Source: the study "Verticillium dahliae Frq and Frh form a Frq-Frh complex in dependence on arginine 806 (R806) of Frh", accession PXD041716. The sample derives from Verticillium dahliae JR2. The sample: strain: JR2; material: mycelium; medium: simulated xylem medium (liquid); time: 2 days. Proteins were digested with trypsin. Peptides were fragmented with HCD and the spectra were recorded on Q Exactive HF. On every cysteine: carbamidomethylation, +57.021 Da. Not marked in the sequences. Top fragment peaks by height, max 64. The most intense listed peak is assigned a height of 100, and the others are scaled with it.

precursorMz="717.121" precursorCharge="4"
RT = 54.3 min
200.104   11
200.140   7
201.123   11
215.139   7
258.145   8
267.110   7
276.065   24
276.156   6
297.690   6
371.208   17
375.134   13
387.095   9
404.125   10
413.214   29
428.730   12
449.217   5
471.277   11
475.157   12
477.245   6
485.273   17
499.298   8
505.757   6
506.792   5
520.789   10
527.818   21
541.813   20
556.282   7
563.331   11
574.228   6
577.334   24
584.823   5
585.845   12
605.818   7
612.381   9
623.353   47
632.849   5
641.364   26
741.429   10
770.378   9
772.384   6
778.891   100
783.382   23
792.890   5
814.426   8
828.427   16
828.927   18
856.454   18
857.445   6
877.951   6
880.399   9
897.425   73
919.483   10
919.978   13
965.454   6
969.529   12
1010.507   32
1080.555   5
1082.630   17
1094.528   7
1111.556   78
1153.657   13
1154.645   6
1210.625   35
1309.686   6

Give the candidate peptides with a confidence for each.
1. RVDKLEDLLAQCDVVTINCPLHEK (99%)

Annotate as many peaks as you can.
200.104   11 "int AQ"
200.140   7 "?"
201.123   11 "int VT"
215.139   7 "int TI"
258.145   8 "y(2)-H2O"
267.110   7 "int HE"
276.065   24 "int CD"
276.156   6 "y(2)"
297.690   6 "b(5)-H2O 2+"
371.208   17 "b(3)"
375.134   13 "int CDV"
387.095   9 "?"
404.125   10 "int QCD"
413.214   29 "y(3)"
428.730   12 "b(7) 2+"
449.217   5 "y(7) 2+"
471.277   11 "?"
475.157   12 "int AQCD"
477.245   6 "int PLHE"
485.273   17 "b(8) 2+"
499.298   8 "b(4)"
505.757   6 "y(8) 2+"
506.792   5 "?"
520.789   10 "?"
527.818   21 "?"
541.813   20 "b(9) 2+"
556.282   7 "y(9) 2+"
563.331   11 "?"
574.228   6 "?"
577.334   24 "b(10) 2+"
584.823   5 "?"
585.845   12 "?"
605.818   7 "y(10) 2+"
612.381   9 "b(5)"
623.353   47 "y(5)"
632.849   5 "b(11)-NH3 2+"
641.364   26 "b(11) 2+"
741.429   10 "b(6)"
770.378   9 "b(13)-NH3 2+"
772.384   6 "?"
778.891   100 "b(13) 2+"
783.382   23 "y(6)"
792.890   5 "y(13) 2+"
814.426   8 "?"
828.427   16 "b(14) 2+"
828.927   18 "b(14) 2+ isotope"
856.454   18 "b(7)"
857.445   6 "?"
877.951   6 "b(15) 2+"
880.399   9 "y(7)-NH3"
897.425   73 "y(7)"
919.483   10 "b(16)-H2O 2+"
919.978   13 "b(16)-NH3 2+"
965.454   6 "?"
969.529   12 "b(8)"
1010.507   32 "y(8)"
1080.555   5 "?"
1082.630   17 "b(9)"
1094.528   7 "y(9)-NH3"
1111.556   78 "y(9)"
1153.657   13 "b(10)"
1154.645   6 "?"
1210.625   35 "y(10)"
1309.686   6 "y(11)"